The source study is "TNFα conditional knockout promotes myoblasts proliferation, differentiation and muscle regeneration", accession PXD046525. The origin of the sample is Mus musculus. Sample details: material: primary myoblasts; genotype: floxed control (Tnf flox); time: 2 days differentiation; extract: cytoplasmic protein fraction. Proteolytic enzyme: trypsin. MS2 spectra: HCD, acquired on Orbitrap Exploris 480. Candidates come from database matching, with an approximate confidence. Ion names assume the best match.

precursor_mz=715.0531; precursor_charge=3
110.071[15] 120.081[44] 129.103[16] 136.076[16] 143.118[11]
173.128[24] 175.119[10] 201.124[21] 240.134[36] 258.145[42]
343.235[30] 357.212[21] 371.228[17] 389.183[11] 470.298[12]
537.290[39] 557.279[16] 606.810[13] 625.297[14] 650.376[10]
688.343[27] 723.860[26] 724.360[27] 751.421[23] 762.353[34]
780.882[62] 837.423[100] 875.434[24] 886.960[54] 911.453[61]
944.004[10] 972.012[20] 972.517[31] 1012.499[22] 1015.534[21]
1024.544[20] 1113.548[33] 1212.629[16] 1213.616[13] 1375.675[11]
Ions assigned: 175.119: y1; 625.297: y5; 762.353: y6; 875.434: y7; 1012.499: y8; 1113.548: y9; 557.279: y9^2; 1212.629: y10; 606.810: y10^2; 1375.675: y11; 688.343: y11^2; 723.860: y12^2; 780.882: y13^2; 837.423: y14^2; 886.960: y15^2; 972.012: y17^2; 1015.534: y18^2; 201.124: b2; 258.145: b3; 371.228: b4; 470.298: b5; 240.134: b3-H2O; 173.128: a2; 343.235: a4; 357.212: int SGLV; 110.071: imm(H); 136.076: imm(Y); 724.360: y12^2 isotope; 972.517: y17^2 isotope
Sequences that fit:
#1 LSGLVLNAYVTHLHAEYSR	0.90
Mods: none; Calculated monoisotopic mass: 2142.1222 Da; Precursor error: +7.1 ppm; Explained intensity: 76%; Protein's organism: Mus musculus; Precursor neutral mass: 2142.137 Da